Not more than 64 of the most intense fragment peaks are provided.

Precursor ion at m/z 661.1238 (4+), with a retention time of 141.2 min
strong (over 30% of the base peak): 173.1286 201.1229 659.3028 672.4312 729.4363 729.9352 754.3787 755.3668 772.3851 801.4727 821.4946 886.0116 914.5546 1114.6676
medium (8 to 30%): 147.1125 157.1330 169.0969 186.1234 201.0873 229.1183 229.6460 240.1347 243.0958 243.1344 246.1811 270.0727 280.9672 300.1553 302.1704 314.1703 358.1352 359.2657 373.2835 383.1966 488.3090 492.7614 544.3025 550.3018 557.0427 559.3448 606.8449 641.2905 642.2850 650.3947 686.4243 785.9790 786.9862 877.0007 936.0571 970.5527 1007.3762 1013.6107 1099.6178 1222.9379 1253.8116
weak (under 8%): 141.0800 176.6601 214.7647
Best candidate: SLTNDQIVEALSAK(+57.02)TVLEIAELVK 0.90
Mods: carbamidomethylation on K14
Theoretical neutral mass: 2640.4586 Da
Precursor mass error: +2.8 ppm
Explained intensity: 75%
Backbone bonds with an ion: 19 of 23
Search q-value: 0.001
Residues the ladder does not order: S1-L2, N4-Q6, S12-A13
Ion assignments:
mz,ion
173.1286,a(2)
886.0116,y(16) 2+
201.1229,b(2)
801.4727,y(7)
1114.6676,y(10)
729.9352,y(13) 2+ 13C
672.4312,y(6)
659.3028,b(6)
729.4363,y(13) 2+
821.4946,y(15) 2+
772.3851,b(7)
755.3668,b(7)-NH3
914.5546,y(8)
754.3787,b(7)-H2O
229.1183,int(VE)
1013.6107,y(9)
877.0007,y(16)-H2O 2+
359.2657,y(3)
559.3448,y(5)
785.9790,y(14) 2+
147.1125,y(1)
641.2905,b(6)-H2O
314.1703,int(EAL)
488.3090,y(4)
358.1352,int(NDQ)
300.1553,int(VEA)
650.3947,y(11) 2+
246.1811,y(2)
302.1704,b(3)
243.1344,int(LE)
201.0873,int(EA)

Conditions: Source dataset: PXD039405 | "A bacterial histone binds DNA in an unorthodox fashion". The sample: organism: Bdellovibrio bacteriovorus; material: cells; extract: whole cell extract; method: Q Exactive, HCD, 120 min gradient. The digesting enzyme was trypsin. Note that fragmentation was by HCD.